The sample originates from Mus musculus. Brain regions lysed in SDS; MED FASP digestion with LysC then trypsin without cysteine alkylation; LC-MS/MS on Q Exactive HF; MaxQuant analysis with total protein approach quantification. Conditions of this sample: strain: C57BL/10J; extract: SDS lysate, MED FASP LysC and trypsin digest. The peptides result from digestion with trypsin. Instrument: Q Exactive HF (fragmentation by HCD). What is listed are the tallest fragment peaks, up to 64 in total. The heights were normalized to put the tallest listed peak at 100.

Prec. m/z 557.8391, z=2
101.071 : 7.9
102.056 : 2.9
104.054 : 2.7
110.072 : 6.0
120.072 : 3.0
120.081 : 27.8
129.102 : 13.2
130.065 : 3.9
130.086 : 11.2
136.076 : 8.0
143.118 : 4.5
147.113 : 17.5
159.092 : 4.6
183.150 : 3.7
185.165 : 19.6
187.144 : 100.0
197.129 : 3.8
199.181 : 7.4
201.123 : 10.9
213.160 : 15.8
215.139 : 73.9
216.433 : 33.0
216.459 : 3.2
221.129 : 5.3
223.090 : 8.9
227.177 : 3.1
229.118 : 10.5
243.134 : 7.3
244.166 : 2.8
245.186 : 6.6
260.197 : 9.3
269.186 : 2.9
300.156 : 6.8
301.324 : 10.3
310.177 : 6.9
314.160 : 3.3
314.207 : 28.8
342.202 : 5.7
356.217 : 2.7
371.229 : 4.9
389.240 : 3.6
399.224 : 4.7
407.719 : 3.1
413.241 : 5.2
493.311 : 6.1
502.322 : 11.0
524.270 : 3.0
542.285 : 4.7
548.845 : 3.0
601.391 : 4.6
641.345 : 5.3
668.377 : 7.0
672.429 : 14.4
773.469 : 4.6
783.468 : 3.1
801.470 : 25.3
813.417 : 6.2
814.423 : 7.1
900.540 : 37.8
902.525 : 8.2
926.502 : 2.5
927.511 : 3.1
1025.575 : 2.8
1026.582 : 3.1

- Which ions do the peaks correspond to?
  147.113	y1
260.197	y2
389.240	y3
502.322	y4
601.391	y5
672.429	y6
801.470	y7
900.540	y8
215.139	b2
314.207	b3
129.102	y1-18
130.086	y1-17
371.229	y3-18
197.129	b2-18
187.144	a2
185.165	internal LV-28
201.123	internal VE-28
213.160	internal LV
229.118	internal VE
243.134	internal LE
300.156	internal VEA
342.202	internal LVE
356.217	internal LEL
399.224	internal VEAV
413.241	internal LVEA
102.056	imm E

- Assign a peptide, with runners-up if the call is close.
  TLVEAVLELK (99%)

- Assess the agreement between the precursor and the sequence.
  Taking 557.8395 as the calculated m/z, the error equals -0.8 ppm.

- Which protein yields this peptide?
  Protein-tyrosine kinase 2-beta (Ptk2b, Q9QVP9), residues 886 to 895.

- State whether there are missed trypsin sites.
  Missed cleavages: none.

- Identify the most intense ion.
  What appears at m/z 187.144 is a2, namely the first 2 residues (TL), charge 1+, minus CO.